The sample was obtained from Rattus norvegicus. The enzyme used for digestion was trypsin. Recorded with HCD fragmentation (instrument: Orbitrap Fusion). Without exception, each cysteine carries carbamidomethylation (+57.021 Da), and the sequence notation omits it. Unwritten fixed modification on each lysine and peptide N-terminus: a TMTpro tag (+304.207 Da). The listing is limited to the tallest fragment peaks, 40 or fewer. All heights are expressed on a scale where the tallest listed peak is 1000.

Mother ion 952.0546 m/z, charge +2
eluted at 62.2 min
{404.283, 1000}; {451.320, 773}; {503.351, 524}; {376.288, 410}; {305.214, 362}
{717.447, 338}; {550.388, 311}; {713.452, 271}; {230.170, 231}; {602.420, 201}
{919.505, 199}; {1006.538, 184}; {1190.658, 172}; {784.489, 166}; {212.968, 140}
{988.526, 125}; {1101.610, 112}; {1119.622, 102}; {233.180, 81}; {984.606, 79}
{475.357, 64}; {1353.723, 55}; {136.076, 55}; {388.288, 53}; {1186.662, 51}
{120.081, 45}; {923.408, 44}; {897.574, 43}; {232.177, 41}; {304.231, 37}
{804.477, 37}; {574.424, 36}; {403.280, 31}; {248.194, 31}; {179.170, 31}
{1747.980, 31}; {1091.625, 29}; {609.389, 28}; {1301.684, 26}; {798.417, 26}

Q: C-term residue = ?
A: K (lysine).

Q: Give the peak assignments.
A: immonium Y (136.076), tag ion (305.214), a1 (376.288), b1 (404.283), y1 (451.320), a2 (475.357), b2 (503.351), y2 (550.388), a3 (574.424), b3 (602.420), y3 (713.452), b4 (717.447), y4 (784.489), b5 (804.477), y5 (897.574), b6 (919.505), y6 (984.606), b7-H2O (988.526), b7 (1006.538), a8 (1091.625), b8-H2O (1101.610), b8 (1119.622), y8 (1186.662), b9 (1190.658), y9 (1301.684), b10 (1353.723)

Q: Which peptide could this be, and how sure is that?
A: {"VVVDSDSLAYVK": "99%"}